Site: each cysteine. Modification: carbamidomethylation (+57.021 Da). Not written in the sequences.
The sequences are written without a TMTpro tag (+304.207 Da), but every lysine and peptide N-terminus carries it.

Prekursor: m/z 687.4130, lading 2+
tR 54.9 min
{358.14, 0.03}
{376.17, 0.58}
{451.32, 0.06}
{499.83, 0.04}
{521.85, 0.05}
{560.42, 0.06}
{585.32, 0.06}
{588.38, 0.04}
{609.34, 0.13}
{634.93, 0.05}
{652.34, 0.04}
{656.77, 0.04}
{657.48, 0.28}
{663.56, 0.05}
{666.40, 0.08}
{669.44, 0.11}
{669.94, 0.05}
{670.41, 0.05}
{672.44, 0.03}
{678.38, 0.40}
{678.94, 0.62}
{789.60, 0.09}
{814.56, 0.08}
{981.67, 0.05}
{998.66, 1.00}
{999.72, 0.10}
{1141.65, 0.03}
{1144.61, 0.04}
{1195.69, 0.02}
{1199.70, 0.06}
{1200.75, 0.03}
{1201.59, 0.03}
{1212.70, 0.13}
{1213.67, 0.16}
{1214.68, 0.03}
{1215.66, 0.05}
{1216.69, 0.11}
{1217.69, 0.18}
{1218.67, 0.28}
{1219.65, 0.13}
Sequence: VRPLLDGSGR [strong, 90%]
Formula: C53[13C]7H105N17[15N]2O17 | Calculated monoisotopic mass: 1372.8111 Da | Precursor error: +0.2 ppm | Bonds covered: 4 of 9 | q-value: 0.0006 | From protein: Putative secreted protein (KY5_0310c, A0A291Q1F6) | Organism: Streptomyces formicae | Observed mass: 1372.811 Da
Annotated peaks:
376.17  y4
814.56  y8
560.42  b2
657.48  b3
998.66  b6
499.83  b6++
1199.70  b9
358.14  y4-H2O
981.67  b6-NH3
678.38  prec-H2O++
999.72  b6 13C
1200.75  b9 13C

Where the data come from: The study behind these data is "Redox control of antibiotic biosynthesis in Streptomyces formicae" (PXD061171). The sample was taken from Streptomyces formicae. Sample details: material: whole-cell biomass; medium: SFM agar; time: 5 days growth. The proteins had been digested by trypsin. Fragmentation by CID; spectra measured on Orbitrap Eclipse. The fragment scans are low resolution (about ±0.5 m/z).